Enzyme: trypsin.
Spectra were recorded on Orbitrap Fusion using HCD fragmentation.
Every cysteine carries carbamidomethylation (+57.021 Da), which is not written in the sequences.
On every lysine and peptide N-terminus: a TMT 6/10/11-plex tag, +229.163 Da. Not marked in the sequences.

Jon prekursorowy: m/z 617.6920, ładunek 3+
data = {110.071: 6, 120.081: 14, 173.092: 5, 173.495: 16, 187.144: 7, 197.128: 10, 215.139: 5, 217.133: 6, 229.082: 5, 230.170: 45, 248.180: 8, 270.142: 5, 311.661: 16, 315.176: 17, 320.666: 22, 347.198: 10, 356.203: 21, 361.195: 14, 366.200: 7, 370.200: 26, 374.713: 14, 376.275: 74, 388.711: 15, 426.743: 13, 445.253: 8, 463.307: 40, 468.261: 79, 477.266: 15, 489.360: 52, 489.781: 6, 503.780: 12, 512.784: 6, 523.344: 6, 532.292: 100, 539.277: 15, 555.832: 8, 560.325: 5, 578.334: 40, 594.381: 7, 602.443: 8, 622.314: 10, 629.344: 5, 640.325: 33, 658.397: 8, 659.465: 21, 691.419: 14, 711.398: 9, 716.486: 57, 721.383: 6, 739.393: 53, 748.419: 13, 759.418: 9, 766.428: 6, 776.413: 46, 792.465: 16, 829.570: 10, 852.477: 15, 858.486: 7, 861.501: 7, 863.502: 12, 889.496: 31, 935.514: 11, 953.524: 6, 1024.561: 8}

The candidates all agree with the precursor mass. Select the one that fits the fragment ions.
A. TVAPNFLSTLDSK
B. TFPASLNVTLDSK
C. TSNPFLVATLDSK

The answer is TSNPFLVATLDSK, option C.

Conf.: firm, 99%
Fragment ions:
- immonium F, 120.081
- intact tag, 230.170
- y1, 376.275
- y2, 463.307
- b3, 532.292
- y3-H2O, 560.325
- y3, 578.334
- b4, 629.344
- y4, 691.419
- a5, 748.419
- b5, 776.413
- y5, 792.465
- a6, 861.501
- y6, 863.502
- b6, 889.496